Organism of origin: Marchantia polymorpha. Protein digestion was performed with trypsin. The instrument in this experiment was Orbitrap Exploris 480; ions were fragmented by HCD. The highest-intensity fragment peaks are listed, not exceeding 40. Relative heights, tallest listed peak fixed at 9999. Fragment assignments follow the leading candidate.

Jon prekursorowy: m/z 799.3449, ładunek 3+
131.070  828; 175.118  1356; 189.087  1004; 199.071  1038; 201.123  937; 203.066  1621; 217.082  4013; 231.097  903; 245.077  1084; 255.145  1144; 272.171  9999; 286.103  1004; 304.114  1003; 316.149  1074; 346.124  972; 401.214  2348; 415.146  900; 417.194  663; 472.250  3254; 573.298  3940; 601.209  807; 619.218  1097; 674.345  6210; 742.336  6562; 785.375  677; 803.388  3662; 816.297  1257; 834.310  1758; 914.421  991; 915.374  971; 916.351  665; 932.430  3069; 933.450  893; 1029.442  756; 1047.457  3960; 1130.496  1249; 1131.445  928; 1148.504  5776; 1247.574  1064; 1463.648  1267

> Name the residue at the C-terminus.
Arginine [R].

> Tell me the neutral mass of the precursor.
That works out to 2395.013 Da: (m/z − 1.00728) × 3.

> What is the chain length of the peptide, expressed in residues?
Its length is 22 residues.

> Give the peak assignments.
175.118	y1+
272.171	y2+
401.214	y3+
472.250	y4+
573.298	y5+
674.345	y6+
803.388	y7+
932.430	y8+
1047.457	y9+
1148.504	y10+
1247.574	y11+
1463.648	y13+
203.066	b2+
304.114	b3+
619.218	b6+
834.310	b8+
255.145	y2-NH3+
785.375	y7-H2O+
914.421	y8-H2O+
1029.442	y9-H2O+
1130.496	y10-H2O+
286.103	b3-H2O+
415.146	b4-H2O+
601.209	b6-H2O+
816.297	b8-H2O+
915.374	b9-H2O+
916.351	b9-NH3+
1131.445	b11-H2O+
189.087	int(DT-CO)
199.071	int(DT-H2O)
201.123	int(TV)
217.082	int(DT)
231.097	int(TE)
245.077	int(DE)
316.149	int(VSE)
346.124	int(DTE)
417.194	int(TVSE)

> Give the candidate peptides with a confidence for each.
SDTEGENTVSEVTDEETTAEPR, confident